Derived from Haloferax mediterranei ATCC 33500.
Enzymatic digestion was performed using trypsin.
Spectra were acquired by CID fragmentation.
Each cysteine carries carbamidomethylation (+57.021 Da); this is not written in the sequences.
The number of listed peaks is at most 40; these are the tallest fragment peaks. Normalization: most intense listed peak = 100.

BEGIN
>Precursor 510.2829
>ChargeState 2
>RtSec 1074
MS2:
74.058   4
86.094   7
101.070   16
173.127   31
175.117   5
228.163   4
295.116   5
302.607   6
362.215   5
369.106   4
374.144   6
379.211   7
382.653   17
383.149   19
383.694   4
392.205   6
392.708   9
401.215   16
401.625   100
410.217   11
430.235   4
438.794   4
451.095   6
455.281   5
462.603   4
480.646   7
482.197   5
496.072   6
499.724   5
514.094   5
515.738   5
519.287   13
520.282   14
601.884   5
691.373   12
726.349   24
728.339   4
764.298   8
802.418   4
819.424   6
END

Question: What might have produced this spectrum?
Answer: SIQTAGSTVR (probable)

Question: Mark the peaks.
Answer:
y1 175.117
y5 519.287
y7 691.373
y8 819.424
y8++ 410.217
b4 430.235
y8-NH3 802.418
y8-H2O++ 401.215
a2 173.127
immonium L/I 86.094
immonium Q 101.070

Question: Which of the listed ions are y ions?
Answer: y1, y5, y7 and y8.

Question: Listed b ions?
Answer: b4.

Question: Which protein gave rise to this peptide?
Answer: DUF7847 domain-containing protein (HFX_6481, I3RBI7), residues 6 to 15.